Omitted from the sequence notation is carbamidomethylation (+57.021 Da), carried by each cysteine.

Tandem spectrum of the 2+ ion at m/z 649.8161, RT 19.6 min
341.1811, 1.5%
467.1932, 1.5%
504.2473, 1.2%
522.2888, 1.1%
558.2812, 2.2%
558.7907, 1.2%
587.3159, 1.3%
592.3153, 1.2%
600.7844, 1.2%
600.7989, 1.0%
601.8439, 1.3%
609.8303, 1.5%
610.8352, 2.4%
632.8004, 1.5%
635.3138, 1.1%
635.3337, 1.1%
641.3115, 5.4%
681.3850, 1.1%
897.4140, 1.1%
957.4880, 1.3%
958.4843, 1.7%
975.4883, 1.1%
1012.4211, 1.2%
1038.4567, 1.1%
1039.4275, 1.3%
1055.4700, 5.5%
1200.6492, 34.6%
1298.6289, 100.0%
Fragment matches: {"y3-NH3": 341.1811, "y4-NH3": 504.2473, "y5": 635.3138, "p-NH3^2": 641.3115, "b8-H3PO4": 957.4880, "y8-NH3": 1012.4211, "b8-NH3": 1038.4567, "b8": 1055.4700, "p": 1298.6289}
Rank 1: LRS(+79.97)INNYNPK
Confidence: 60%
Alternative assignments: none of these - 40%

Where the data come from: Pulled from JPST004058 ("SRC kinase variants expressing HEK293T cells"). Species of origin: Homo sapiens. Experimental condition: strain: HEK293T; material: cell lysate; extract: TiO2 phosphopeptide enrichment; genotype: GFP only (control). Enzyme used for proteolysis: trypsin.